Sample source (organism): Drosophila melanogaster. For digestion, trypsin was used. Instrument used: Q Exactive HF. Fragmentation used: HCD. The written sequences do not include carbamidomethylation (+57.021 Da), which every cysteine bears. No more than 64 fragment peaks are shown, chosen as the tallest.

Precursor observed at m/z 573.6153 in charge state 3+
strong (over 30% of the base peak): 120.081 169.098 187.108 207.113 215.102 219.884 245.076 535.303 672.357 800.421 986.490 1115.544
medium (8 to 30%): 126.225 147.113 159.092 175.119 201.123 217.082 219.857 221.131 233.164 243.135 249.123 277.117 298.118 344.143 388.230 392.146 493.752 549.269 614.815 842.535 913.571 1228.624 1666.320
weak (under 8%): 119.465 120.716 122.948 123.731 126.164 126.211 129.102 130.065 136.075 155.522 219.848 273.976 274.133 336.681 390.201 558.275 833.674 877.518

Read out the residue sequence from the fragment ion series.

The 3+ precursor at m/z 573.6153 corresponds to a neutral mass of 1717.824 Da.

y series, C-terminal end first, starting from the mass of water plus a proton (19.018):
y1 175.119: +156.101 = R
y3 388.230: +213.111 = a mass that would fit G + R, or N + V
y4 535.303: +147.073 = F
y5 672.357: +137.054 = H
y6 800.421: +128.064 = Q
y7 986.490: +186.069 = W
y8 1115.544: +129.054 = E
y9 1228.624: +113.080 = L/I
Beyond the last y ion, up to the whole peptide (MH+): 490.21 = residues not identified by this step

For the b series, read from the N-terminus and start from a proton (1.007):
b2 215.102: +214.095 = a mass that would fit D + V
b3 344.143: +129.041 = E

Across the two ladders, b 344.143 to the complement of y 1228.624: 147.07 = F

These singly charged ions give only part of the sequence: {214.095}EFLEWQHF{213.111}R. Each L may be isoleucine.

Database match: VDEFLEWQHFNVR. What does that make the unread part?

214.095 Da is VD, whose residues add up to 214.095.
213.111 Da is NV, whose residues add up to 213.111.
Its calculated mass is 1717.821 Da, and the precursor gives 1717.824.

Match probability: 99%
Matched peaks: 672.357 -> y5, 120.081 -> imm(F), 986.490 -> y7, 215.102 -> b2, 800.421 -> y6, 535.303 -> y4, 1115.544 -> y8, 187.108 -> a2, 245.076 -> internal DE, 277.117 -> internal EF, 159.092 -> imm(W), 392.146 -> internal DEF, 614.815 -> y9(2+), 249.123 -> internal EF-28, 175.119 -> y1, 217.082 -> internal DE-28, 1228.624 -> y9, 549.269 -> y8-18(2+), 243.135 -> internal LE, 344.143 -> b3, 493.752 -> y7(2+), 388.230 -> y3, 336.681 -> y5(2+), 390.201 -> internal EFL, 558.275 -> y8(2+)